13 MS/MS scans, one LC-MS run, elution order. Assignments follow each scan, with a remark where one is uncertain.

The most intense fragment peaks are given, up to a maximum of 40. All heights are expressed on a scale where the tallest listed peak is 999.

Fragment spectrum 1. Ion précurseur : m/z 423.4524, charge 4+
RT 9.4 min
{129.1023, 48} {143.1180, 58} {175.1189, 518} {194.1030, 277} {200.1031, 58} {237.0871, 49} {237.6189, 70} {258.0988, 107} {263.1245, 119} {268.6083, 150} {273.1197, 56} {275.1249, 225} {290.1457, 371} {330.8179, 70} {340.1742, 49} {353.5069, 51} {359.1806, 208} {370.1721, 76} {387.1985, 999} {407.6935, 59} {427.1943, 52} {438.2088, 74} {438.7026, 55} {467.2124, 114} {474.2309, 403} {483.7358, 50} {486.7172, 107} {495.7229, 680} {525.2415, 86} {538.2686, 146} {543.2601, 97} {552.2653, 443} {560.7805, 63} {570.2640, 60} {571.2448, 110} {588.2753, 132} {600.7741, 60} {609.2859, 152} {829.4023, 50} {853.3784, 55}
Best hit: HHKK(gg)DDDLNSPDR - 0.50; else HHK(gg)KDDDLNSPDR - 0.45
The peaks do not settle the modification site.
Species: Caenorhabditis elegans
Annotation (top candidate): 387.20 y3, 495.72 b7(2+), 175.12 y1, 552.27 b8(2+), 474.23 y4, 290.15 y2, 194.10 y3(2+), 275.12 b2, 609.29 b9(2+), 588.28 y5, 571.24 y5-NH3, 486.72 b7-H2O(2+), 543.26 b8-H2O(2+), 370.17 y3-NH3, 438.21 b6(2+), 330.82 b7(3+), 237.62 y4(2+), 600.77 b9-NH3(2+), 570.26 y5-H2O, 273.12 y2-NH3

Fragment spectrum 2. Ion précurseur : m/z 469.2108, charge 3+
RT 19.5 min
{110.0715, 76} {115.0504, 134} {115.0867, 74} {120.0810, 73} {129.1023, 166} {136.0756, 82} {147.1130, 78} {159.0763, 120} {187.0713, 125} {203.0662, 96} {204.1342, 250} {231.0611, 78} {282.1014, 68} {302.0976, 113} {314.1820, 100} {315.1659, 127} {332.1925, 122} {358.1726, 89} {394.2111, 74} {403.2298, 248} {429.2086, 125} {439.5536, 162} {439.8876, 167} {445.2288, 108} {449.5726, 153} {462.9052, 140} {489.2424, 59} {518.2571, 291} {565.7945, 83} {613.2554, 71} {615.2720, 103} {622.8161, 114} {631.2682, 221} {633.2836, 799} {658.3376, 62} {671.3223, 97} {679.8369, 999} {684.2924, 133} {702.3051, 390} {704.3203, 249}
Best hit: DK(gg)ASDAADDAQGK - 0.99
Chemical formula: C54H88N18O26
Species: Caenorhabditis elegans
Annotation: 633.28 y6, 702.31 b6, 518.26 y5, 204.13 y2, 704.32 y7, 403.23 y4, 631.27 b5, 129.10 y1-H2O, 684.29 b6-H2O, 315.17 y3-NH3, 187.07 internal DA, 429.21 b3, 332.19 y3, 159.08 internal AS, 302.10 internal ADD, 615.27 y6-H2O, 314.18 y3-H2O, 203.07 internal SD, 358.17 b2, 147.11 y1, 231.06 internal DD, 613.26 b5-H2O

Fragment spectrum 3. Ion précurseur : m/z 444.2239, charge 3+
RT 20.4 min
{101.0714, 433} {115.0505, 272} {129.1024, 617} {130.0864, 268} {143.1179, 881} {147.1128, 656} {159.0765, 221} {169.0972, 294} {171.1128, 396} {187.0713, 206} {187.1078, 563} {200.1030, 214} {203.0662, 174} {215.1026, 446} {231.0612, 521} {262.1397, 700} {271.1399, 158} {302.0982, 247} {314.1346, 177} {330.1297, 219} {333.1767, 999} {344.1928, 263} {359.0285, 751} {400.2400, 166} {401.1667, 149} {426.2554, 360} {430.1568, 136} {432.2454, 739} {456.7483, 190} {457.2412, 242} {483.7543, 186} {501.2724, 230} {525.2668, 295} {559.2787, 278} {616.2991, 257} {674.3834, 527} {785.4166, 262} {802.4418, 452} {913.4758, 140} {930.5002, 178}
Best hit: VDDAQQK(gg)VADK - 0.99
Chemical formula: C54H91N17O22
Species: Caenorhabditis elegans
Annotation: 333.18 y3, 143.12 internal VA-CO, 432.25 y4, 262.14 y2, 147.11 y1, 129.10 y1-H2O, 187.11 a2, 674.38 y5, 231.06 internal DD, 802.44 y6, 215.10 b2, 101.07 imm(Q), 171.11 internal VA, 130.09 y1-NH3, 785.42 y6-NH3, 616.30 y10(2+), 302.10 internal DDA, 457.24 y7-NH3(2+), 501.27 y8(2+), 159.08 internal DA-CO, 330.13 b3, 200.10 internal AQ, 187.07 internal DA, 456.75 y7-H2O(2+), 930.50 y7, 203.07 internal DD-CO, 401.17 b4, 913.48 y7-NH3, 430.16 internal DDAQ

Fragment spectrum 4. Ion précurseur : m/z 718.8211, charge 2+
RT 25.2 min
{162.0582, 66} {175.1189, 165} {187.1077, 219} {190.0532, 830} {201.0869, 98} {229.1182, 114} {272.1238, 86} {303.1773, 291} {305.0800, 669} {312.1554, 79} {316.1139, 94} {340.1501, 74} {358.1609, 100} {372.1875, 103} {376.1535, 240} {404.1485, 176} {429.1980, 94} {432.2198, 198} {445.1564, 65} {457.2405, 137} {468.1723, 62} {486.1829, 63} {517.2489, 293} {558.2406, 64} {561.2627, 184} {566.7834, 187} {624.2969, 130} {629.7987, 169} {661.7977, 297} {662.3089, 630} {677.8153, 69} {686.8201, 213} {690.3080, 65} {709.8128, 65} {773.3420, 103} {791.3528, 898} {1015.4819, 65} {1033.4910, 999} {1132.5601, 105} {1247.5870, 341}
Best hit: (ac)-M(ox)DVK(gg)ETEEQR - 0.99
Chemical formula: C56H93N17O25S
Species: Caenorhabditis elegans
Annotation: 1033.49 y7, 791.35 y6, 190.05 b1, 305.08 b2, 662.31 y5, 1247.59 y9, 517.25 y7(2+), 303.18 y2, 376.15 a3, 686.82 precursor-CH4SO(2+), 432.22 y3, 566.78 y8(2+), 561.26 y4, 404.15 b3, 175.12 y1, 457.24 internal DVK(gg), 624.30 y9(2+), 1132.56 y8, 372.19 internal K(gg)E, 773.34 y6-H2O, 340.15 b3-CH4SO, 162.06 a1, 709.81 precursor-H2O(2+), 1015.48 y7-H2O

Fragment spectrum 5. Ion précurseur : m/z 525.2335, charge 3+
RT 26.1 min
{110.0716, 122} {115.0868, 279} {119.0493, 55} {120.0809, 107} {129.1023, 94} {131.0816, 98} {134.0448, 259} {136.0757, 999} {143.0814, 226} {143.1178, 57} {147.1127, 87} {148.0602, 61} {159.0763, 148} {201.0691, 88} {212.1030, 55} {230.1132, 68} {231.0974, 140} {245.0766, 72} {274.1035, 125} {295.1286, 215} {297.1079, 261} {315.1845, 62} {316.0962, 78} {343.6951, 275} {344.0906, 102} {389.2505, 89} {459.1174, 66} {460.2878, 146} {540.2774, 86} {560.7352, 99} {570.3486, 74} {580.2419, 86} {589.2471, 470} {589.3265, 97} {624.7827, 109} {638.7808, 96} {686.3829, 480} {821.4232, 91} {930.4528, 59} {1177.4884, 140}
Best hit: AASADC(nem)DEPEAK(gg)K - 0.99
Chemical formula: C63H100N18O27S
Species: Caenorhabditis elegans
Annotation: 686.38 y5, 115.09 a2, 343.70 y5(2+), 143.08 b2, 460.29 y3, 274.10 internal SAD, 589.33 y4, 129.10 y1-H2O, 389.25 y2, 147.11 y1, 540.28 internal PEAK(gg), 230.11 b3, 459.12 internal DC(nem)D, 930.45 y7, 212.10 b3-H2O

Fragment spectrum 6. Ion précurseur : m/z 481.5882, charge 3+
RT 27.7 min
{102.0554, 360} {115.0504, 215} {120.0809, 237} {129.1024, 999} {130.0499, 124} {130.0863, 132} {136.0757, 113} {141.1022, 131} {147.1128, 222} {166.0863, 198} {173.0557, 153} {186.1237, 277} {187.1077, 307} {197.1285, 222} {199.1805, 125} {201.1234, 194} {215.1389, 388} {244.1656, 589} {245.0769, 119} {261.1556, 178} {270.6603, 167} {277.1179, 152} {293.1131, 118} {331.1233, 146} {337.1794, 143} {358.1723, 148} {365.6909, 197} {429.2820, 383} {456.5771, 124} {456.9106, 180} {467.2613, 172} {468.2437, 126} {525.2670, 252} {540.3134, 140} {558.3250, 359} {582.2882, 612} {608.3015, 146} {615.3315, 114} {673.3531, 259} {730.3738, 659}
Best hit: ELK(gg)DIGDEGKPK - 0.98
Chemical formula: C61H103N17O23
Species: Caenorhabditis elegans
Annotation: 129.10 y1-H2O, 730.37 y7, 582.29 b4-H2O, 244.17 y2, 215.14 a2, 429.28 y4, 102.06 a1, 558.33 y5, 186.12 internal GK, 673.35 y6, 147.11 y1, 365.69 y7(2+), 467.26 b3-H2O, 270.66 y5-H2O(2+), 173.06 internal GD, 358.17 internal K(gg)D, 337.18 y6(2+), 540.31 y5-H2O, 130.09 y1-NH3, 468.24 b3-NH3, 245.08 internal DE

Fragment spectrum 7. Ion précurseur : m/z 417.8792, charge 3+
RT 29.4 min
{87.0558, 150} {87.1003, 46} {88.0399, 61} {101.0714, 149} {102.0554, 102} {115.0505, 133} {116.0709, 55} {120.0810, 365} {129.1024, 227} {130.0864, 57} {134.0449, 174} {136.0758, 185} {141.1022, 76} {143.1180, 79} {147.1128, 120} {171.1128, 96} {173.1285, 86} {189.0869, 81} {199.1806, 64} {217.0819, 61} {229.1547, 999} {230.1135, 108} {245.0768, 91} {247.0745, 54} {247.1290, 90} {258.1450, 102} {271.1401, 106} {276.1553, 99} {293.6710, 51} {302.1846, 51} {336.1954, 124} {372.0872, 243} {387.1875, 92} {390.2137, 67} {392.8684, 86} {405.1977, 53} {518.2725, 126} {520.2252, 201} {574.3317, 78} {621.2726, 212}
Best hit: FK(gg)QLTDEEK - 0.99
Chemical formula: C54H86N14O20
Species: Caenorhabditis elegans
Annotation: 120.08 imm(F), 129.10 y1-H2O, 621.27 y5, 520.23 y4, 101.07 imm(Q), 518.27 b3, 147.11 y1, 102.06 imm(E), 258.15 y2-H2O, 276.16 y2, 387.19 y3-H2O, 390.21 b2, 88.04 imm(D), 130.09 y1-NH3, 405.20 y3

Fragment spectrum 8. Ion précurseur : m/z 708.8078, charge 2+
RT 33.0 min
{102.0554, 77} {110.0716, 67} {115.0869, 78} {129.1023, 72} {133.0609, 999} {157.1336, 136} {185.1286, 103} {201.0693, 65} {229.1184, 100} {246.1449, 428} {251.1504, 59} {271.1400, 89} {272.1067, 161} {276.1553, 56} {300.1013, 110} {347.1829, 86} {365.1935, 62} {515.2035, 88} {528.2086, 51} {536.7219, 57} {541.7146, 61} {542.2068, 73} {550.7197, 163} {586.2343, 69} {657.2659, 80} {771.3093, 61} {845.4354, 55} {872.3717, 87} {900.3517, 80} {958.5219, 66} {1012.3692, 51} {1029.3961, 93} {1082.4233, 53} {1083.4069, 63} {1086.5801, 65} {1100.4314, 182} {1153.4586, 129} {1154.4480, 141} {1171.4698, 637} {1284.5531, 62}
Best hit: unidentified

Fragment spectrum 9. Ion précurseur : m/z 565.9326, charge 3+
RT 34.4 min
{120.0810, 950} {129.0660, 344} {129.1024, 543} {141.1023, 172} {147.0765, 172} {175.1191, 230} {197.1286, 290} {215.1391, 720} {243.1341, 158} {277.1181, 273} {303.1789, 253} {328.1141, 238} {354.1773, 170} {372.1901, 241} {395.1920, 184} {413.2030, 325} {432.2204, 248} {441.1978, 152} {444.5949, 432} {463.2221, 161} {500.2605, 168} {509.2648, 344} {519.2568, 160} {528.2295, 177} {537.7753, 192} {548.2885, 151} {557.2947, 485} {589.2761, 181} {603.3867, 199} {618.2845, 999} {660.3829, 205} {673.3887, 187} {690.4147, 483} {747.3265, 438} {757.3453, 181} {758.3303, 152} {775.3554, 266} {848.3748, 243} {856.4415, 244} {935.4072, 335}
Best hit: ELFEK(gg)STEGEEQR - 0.99
Chemical formula: C70H110N20O29
Species: Caenorhabditis elegans
Annotation: 618.28 y5, 120.08 imm(F), 215.14 a2, 747.33 y6, 935.41 y8, 277.12 internal FE, 775.36 y12-NH3(2+), 303.18 y2, 432.22 y3, 848.37 y7, 372.19 b3-H2O, 175.12 y1, 589.28 y9(2+), 519.26 internal FEK(gg), 243.13 b2

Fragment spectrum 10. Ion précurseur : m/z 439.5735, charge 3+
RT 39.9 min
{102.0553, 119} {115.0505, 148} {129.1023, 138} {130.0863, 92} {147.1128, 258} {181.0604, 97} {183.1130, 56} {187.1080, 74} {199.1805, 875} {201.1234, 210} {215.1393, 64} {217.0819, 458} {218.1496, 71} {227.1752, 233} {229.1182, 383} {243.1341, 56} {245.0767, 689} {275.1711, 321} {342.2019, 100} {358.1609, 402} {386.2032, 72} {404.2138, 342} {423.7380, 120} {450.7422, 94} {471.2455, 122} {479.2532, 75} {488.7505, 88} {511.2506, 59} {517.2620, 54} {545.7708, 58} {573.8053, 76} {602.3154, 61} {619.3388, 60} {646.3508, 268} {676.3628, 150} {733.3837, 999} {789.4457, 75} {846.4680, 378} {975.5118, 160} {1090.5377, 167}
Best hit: ILDELSK(gg)EGAK - 0.99
Chemical formula: C56H97N15O21
Annotation: 733.38 y6, 199.18 a2, 245.08 internal DE, 217.08 internal DE-CO, 358.16 internal LDE, 229.12 internal LD, 846.47 y7, 404.21 y4, 275.17 y3, 646.35 y5, 147.11 y1, 227.18 b2, 201.12 y2-NH3, 1090.54 y9, 975.51 y8, 129.10 y1-H2O, 471.25 b4, 423.74 y7(2+), 102.06 imm(E), 342.20 b3, 130.09 y1-NH3, 479.25 y8-H2O(2+), 386.20 y4-H2O, 218.15 y2, 215.14 internal EL-CO, 602.32 y10(2+), 545.77 y9(2+), 243.13 internal EL

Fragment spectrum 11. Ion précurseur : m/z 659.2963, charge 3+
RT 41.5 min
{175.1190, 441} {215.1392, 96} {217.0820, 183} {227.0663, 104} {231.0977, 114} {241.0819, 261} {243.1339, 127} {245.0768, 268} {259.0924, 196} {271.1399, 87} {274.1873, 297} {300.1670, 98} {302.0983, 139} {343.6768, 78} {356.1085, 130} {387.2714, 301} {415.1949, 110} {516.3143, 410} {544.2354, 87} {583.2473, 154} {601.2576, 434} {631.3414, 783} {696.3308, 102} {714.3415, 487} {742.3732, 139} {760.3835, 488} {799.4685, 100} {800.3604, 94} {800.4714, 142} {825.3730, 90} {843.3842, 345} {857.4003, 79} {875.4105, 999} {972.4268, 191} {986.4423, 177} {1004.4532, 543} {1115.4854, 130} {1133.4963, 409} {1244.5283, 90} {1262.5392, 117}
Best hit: GK(gg)DGEIEEEDEDELVR - 0.99
Chemical formula: C79H126N22O37
Species: Caenorhabditis elegans
Annotation: 875.41 y7, 631.34 y5, 1004.45 y8, 760.38 y6, 714.34 b6, 175.12 y1, 601.26 b5, 516.31 y4, 1133.50 y9, 843.38 b7, 387.27 y3, 274.19 y2, 245.08 internal ED, 241.08 internal EE-H2O, 259.09 internal EE, 972.43 b8, 217.08 internal ED-CO, 986.44 y8-H2O, 583.25 b5-H2O, 742.37 y6-H2O, 302.10 internal DGE, 1115.49 y9-H2O, 243.13 internal EI, 1262.54 y10, 231.10 internal EE-CO, 415.19 b3, 227.07 internal ED-H2O, 696.33 b6-H2O, 300.17 b2, 215.14 internal EI-CO, 825.37 b7-H2O, 1244.53 y10-H2O, 544.24 internal K(gg)DGE, 857.40 y7-H2O

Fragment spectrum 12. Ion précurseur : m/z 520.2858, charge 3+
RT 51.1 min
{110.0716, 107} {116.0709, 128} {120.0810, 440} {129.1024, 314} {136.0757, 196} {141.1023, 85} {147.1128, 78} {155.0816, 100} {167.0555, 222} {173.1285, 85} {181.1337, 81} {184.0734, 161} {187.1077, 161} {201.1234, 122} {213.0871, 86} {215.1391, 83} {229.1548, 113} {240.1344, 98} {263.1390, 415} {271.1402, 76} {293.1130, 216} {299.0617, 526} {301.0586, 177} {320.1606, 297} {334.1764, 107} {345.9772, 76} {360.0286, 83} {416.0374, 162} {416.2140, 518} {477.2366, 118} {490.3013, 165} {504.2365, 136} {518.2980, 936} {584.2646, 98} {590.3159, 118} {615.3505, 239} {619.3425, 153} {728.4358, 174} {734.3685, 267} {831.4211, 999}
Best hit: KIEFPLPDEK(gg)TK - 0.85; else KIEFPLPDEKTK(gg) - 0.10
The peaks do not settle the modification site.
Chemical formula: C71H115N17O22
Species: Caenorhabditis elegans
Annotation (top candidate): 831.42 y6, 518.30 b4, 416.21 y6(2+), 120.08 imm(F), 129.10 y1-H2O, 734.37 y5, 615.35 b5, 728.44 b6, 490.30 y3, 619.34 y4, 116.07 y2-NH3(2+), 584.26 internal PDEK(gg), 213.09 internal PD, 147.11 y1

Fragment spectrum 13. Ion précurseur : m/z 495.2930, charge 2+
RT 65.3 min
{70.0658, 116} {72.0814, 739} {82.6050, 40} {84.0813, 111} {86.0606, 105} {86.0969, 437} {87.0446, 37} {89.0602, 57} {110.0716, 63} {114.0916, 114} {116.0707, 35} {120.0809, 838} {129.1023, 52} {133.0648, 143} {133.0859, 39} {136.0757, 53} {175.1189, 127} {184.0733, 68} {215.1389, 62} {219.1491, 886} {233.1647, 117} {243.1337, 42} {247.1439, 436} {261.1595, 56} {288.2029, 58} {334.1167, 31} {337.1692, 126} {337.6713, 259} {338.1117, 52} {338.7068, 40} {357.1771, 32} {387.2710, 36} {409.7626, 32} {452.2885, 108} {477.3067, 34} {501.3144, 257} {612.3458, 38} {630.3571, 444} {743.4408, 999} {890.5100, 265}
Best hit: VFLENVIR - 0.98
Chemical formula: C46H76N12O12
Species: Caenorhabditis elegans
Annotation: 743.44 y6, 219.15 a2, 120.08 imm(F), 72.08 imm(V), 630.36 y5, 86.10 imm(L/I), 247.14 b2, 890.51 y7, 501.31 y4, 175.12 y1, 233.16 internal FL-CO, 215.14 internal LE-CO, 288.20 y2, 261.16 internal FL, 243.13 internal LE, 612.35 y5-H2O, 387.27 y3, 357.18 internal LEN

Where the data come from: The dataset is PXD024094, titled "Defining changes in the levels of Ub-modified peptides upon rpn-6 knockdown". Material from Caenorhabditis elegans was analysed. Study of how proteasome loss changes ubiquitinated peptides in young adult Caenorhabditis elegans. Day-5 adult worms were fed control vector RNAi or rpn-6 RNAi, and diGly-modified peptides were enriched and quantified label-free. Sample details: material: whole worms; genotype: wild type; time: day 5 of adulthood; extract: diGly (K-ε-GG) peptide enrichment; treatment: rpn-6 RNAi. Digestion was done with trypsin. These are HCD spectra acquired on Q Exactive HF.